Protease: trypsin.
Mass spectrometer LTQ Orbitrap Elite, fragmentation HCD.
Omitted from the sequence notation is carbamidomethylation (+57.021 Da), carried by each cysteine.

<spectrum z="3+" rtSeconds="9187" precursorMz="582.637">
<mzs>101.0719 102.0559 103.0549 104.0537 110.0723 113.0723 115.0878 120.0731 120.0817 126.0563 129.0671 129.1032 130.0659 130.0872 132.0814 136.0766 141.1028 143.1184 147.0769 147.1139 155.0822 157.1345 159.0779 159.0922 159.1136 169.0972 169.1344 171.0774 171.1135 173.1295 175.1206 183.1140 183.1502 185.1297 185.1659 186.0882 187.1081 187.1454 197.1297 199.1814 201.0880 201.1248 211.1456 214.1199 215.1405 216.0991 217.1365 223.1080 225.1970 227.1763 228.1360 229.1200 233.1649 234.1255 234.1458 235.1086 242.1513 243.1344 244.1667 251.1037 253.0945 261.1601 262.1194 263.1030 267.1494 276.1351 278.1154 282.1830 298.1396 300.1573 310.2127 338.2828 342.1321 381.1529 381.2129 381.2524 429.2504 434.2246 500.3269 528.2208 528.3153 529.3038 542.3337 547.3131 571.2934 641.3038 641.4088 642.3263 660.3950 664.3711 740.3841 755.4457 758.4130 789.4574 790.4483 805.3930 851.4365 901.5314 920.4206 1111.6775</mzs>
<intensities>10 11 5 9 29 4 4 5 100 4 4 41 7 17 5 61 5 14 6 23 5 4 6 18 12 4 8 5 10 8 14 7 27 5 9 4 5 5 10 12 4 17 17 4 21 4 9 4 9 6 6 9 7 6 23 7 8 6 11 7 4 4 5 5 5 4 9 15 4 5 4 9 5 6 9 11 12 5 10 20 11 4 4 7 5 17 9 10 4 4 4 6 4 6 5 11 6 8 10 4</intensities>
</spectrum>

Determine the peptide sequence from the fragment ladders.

The precursor's neutral mass is 1744.889 Da, given m/z 582.637 and charge 3+.

From the C-terminus, the y series, with water plus one proton (19.018) as its origin:
y1 147.1139: +128.0961 = K
y2 234.1458: +87.0319 = S
y3 381.2129: +147.0671 = F
y5 642.3263: +261.1134 = tentatively F + N, order unknown
y6 805.3930: +163.0667 = Y
y7 920.4206: +115.0276 = D
Delta (MH+ - last y): 825.48 = an open gap

b series, read from the N-terminus, beginning at a proton (1.007):
b2 197.1297: +196.1224 = tentatively P + V, order unknown
b3 310.2127: +113.0830 = L/I
b4 381.2524: +71.0397 = A
b5 528.3153: +147.0629 = F
b6 641.4088: +113.0935 = L/I
b7 755.4457: +114.0369 = N

Between the cleavages of b 755.4457 and y 920.4206, by the precursor mass: 71.04 = A

Partial sequence: [196.1224]LAFLNADY[261.1134]FSK. Read L as L or I.

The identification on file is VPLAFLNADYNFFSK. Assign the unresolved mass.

196.1224 = VP (calculated 196.121)
261.1134 = NF (calculated 261.111)
Its calculated mass is 1744.882 Da, and the precursor gives 1744.889.

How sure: confident, 99%
Explained peaks:
m/z 120.0817: imm F
m/z 129.1032: y1-H2O
m/z 130.0872: y1-NH3
m/z 136.0766: imm Y
m/z 147.1139: y1
m/z 169.1344: a2
m/z 197.1297: b2
m/z 234.1458: y2
m/z 282.1830: internal-PLA
m/z 310.2127: b3
m/z 381.2129: y3
m/z 381.2524: b4
m/z 429.2504: internal-PLAF
m/z 500.3269: a5
m/z 528.3153: b5
m/z 542.3337: internal-PLAFL
m/z 641.4088: b6
m/z 642.3263: y5
m/z 755.4457: b7
m/z 805.3930: y6
m/z 920.4206: y7